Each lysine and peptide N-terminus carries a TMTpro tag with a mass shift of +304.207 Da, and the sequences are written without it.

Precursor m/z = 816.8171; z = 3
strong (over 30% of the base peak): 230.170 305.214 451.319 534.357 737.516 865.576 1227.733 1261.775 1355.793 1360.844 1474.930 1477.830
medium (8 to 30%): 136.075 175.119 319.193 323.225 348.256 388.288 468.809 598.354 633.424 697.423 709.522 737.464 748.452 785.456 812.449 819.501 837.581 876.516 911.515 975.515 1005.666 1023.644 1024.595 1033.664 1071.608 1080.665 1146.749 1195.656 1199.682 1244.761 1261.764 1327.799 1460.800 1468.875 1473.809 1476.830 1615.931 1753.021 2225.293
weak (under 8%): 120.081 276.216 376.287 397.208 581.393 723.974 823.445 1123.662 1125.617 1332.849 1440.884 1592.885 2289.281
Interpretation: KQPALDVLYDVM(ox)K
Probability: 0.99
Mods: oxidation on M12 | Calculated mass: 2447.4280 Da | Explained intensity: 47% | Bonds covered: 11 of 12 | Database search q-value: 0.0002 | Protein match: Eukaryotic translation initiation factor 3 subunit A (Eif3a, P23116) | Residues: 24-36 | Neutral mass: 2447.429 Da | Order not fixed by the main ion series: P3-A4
Marked peaks:
* 1261.775 = b6
* 451.319 = y1
* 865.576 = b2
* 534.357 = y2-CH4SO
* 305.214 = whole tag
* 1360.844 = b7
* 737.516 = b1
* 911.515 = y5-CH4SO
* 633.424 = y3-CH4SO
* 1033.664 = b4
* 748.452 = y4-CH4SO
* 837.581 = a2
* 737.464 = b8(2+)
* 709.522 = a1
* 598.354 = y2
* 1024.595 = y6-CH4SO
* 136.075 = immonium Y
* 697.423 = y3
* 1005.666 = a4
* 1146.749 = b5
* 812.449 = y4
* 876.516 = b10(2+)
* 975.515 = y5
* 1332.849 = a7
* 1123.662 = y7-CH4SO
* 397.208 = int. PALD

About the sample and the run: Organism: Mus musculus. Sample details: strain: C57BL/6J; genotype: wild type; mixed in run: ages 6, 15, 24 and 30 months. Proteins were digested with trypsin. The instrument used was Orbitrap Fusion Lumos.